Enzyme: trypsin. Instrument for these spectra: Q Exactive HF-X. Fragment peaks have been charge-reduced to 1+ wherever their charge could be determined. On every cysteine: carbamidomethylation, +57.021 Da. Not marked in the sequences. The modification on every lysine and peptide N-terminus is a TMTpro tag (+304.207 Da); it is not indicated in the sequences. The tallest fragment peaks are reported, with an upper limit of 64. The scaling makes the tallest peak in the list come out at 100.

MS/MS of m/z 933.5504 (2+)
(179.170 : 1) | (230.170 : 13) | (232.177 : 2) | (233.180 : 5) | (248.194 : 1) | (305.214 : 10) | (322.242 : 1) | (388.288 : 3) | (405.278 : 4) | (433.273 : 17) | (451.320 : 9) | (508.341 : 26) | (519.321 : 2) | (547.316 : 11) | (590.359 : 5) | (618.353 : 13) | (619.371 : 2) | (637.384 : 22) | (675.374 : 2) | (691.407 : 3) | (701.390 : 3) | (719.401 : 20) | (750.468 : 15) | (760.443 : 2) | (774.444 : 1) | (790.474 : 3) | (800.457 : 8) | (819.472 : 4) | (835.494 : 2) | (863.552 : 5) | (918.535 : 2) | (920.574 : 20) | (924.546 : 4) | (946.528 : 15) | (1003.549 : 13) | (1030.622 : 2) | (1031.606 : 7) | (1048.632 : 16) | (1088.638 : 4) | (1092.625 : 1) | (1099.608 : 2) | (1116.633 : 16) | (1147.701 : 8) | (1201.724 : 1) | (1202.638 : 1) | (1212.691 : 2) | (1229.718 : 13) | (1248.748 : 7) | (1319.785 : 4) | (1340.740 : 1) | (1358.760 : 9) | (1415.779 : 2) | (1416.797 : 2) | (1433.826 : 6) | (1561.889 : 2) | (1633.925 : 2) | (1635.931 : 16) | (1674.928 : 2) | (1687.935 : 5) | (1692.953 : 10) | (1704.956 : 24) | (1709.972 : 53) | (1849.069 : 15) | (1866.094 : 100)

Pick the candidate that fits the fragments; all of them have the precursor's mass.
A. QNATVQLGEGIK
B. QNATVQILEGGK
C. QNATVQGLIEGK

Answer C: QNATVQGLIEGK. How many b and y ions match? 15 for A, 15 for B and 21 for C.

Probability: 99%
Marked peaks: 305.214 tag ion, 405.278 a1, 433.273 b1, 451.320 y1, 508.341 y2, 519.321 a2, 547.316 b2, 590.359 a3, 618.353 b3, 619.371 y3-H2O, 637.384 y3, 691.407 a4, 701.390 b4-H2O, 719.401 b4, 750.468 y4, 800.457 b5-H2O, 863.552 y5, 918.535 a6, 920.574 y6, 924.546 p-H2O²⁺, 946.528 b6, 1003.549 b7, 1030.622 y7-H2O, 1031.606 y7-NH3, 1048.632 y7, 1088.638 a8, 1099.608 b8-NH3, 1116.633 b8, 1147.701 y8, 1201.724 a9, 1212.691 b9-NH3, 1229.718 b9, 1248.748 y9, 1319.785 y10, 1340.740 b10-H2O, 1358.760 b10, 1415.779 b11, 1416.797 y11-NH3, 1433.826 y11, 1866.094 p